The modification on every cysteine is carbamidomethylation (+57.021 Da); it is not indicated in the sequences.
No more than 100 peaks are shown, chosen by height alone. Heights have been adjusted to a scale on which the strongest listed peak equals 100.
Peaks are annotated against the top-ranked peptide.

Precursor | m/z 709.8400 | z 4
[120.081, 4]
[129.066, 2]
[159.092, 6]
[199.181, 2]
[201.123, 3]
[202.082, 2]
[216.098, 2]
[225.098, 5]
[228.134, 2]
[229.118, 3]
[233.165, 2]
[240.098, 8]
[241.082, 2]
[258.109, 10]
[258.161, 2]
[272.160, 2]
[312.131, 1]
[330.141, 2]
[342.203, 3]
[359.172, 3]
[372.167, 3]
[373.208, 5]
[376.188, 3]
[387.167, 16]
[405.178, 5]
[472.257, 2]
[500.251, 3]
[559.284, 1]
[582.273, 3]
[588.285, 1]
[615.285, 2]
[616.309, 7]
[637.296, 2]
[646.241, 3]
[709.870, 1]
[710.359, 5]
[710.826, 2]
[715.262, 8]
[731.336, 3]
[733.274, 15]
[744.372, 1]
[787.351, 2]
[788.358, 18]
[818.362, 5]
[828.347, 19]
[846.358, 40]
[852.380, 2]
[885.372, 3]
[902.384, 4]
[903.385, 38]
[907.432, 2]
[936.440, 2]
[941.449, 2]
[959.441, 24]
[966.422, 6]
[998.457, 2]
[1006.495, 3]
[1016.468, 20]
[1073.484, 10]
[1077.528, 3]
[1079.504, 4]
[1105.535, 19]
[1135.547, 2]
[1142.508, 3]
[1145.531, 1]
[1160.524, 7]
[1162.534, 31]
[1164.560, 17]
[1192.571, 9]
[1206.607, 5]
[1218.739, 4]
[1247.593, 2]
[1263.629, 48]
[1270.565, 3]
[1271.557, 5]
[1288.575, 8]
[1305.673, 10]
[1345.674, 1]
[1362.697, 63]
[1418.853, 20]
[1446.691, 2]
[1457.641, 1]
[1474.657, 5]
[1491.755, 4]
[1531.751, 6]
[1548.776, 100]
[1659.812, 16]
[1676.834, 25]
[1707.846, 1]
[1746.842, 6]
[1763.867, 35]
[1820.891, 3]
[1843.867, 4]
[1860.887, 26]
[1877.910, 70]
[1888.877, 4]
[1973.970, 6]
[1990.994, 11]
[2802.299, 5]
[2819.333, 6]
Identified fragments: 959.441 = y8, 1016.468 = y9 +G, 1474.657 = y14, 788.358 = y15^2+ +T, 1362.697 = b13, 1820.891 = b18, 1877.910 = b19 +G, 1145.531 = b23^2+, 330.141 = y5-NH3^2+, 941.449 = y8-H2O, 998.457 = y9-H2O, 1457.641 = y14-NH3, 1345.674 = b13-NH3, 1860.887 = b19-NH3, 159.092 = W immonium
Assignment: M(+15.99)PSKSLSNLSVTTGANESGSVPEGWER (low, 60%)
Measured neutral mass: 2835.331 Da

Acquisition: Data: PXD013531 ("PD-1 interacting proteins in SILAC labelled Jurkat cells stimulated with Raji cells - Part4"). Organism of origin: Homo sapiens. Experimental condition: strain: Jurkat T cells with heavy-labelled Raji B cells; material: PD-1-OST affinity-purified complexes from cell lysate; extract: Strep-Tactin affinity purification. Cleavage enzyme: trypsin. Acquisition was done on Orbitrap Fusion Lumos. The peak lists were processed by MaxQuant, which moves fragments of known charge to their 1+ m/z.